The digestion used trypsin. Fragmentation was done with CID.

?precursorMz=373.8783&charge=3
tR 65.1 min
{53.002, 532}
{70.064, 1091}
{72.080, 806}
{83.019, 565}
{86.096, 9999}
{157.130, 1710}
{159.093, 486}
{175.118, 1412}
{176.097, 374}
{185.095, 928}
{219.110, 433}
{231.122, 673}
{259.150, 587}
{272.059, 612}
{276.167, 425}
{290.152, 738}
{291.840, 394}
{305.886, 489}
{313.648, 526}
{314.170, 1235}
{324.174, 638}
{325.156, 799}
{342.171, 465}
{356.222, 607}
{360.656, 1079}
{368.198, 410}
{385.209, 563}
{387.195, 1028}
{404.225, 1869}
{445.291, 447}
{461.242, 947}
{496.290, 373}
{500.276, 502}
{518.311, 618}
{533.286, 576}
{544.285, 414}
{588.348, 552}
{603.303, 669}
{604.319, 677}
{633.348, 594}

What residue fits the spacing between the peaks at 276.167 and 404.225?
The interval measures 128.058 and matches glutamine (Q), residue mass 128.059.

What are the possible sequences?
FALEAALQTR - confident

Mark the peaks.
86.096  immonium L/I
175.118  y1
219.110  b2
276.167  y2
314.170  internal ALE
368.198  prec-NH3+++
385.209  internal ALEA
387.195  y3-NH3
404.225  y3
461.242  b4
500.276  y4-NH3
588.348  y5
603.303  b6

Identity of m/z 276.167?
m/z 276.167 is due to y2, that is, the last 2 residues (TR), charge 1+.